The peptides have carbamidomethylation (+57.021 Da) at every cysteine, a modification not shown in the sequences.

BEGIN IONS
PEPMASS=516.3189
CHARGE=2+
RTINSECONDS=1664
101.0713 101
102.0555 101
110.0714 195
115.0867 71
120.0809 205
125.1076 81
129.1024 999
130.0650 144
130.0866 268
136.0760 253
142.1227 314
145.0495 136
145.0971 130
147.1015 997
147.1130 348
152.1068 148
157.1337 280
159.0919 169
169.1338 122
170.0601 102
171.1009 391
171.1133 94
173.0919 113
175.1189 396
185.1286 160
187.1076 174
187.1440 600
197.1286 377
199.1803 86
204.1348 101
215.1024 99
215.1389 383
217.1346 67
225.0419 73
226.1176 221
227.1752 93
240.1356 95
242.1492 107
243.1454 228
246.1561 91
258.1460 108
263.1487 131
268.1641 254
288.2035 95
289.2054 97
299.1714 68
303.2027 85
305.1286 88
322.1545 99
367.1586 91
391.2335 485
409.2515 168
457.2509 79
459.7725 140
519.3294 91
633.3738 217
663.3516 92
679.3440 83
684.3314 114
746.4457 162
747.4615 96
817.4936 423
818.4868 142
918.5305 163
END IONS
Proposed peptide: LTALNKPFK
Est. probability: 0.99
Modifications: none
Chemical formula: C49H82N12O12
Precursor mass error: +5.5 ppm
Intensity explained: 42%
Bond coverage: 7 of 8
Source protein: Dynein light chain Tctex1 (CHLRE_01g004250v5, O64980)
Residues: 55-63
Species: Chlamydomonas reinhardtii
Measured neutral mass: 1030.623 Da
Order not shown by the fragments: P7-F8
Marked peaks:
* 129.1024 = y1-H2O
* 187.1440 = a2
* 391.2335 = y3
* 817.4936 = y7
* 215.1389 = b2
* 197.1286 = b2-H2O
* 147.1130 = y1
* 130.0866 = y1-NH3
* 268.1641 = b3-H2O
* 633.3738 = y5
* 120.0809 = imm. F
* 409.2515 = y7++
* 918.5305 = y8
* 746.4457 = y6
* 459.7725 = y8++
* 519.3294 = y4
* 299.1714 = internal ALN

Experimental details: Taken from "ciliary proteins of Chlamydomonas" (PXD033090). Organism(s): Chlamydomonas reinhardtii. Sample conditions: strain: 21gr (CC-1690, mt+); genotype: wild type; material: cilia. Protease: trypsin. The peptide ions were fragmented by HCD; the mass spectrometer was Q Exactive HF.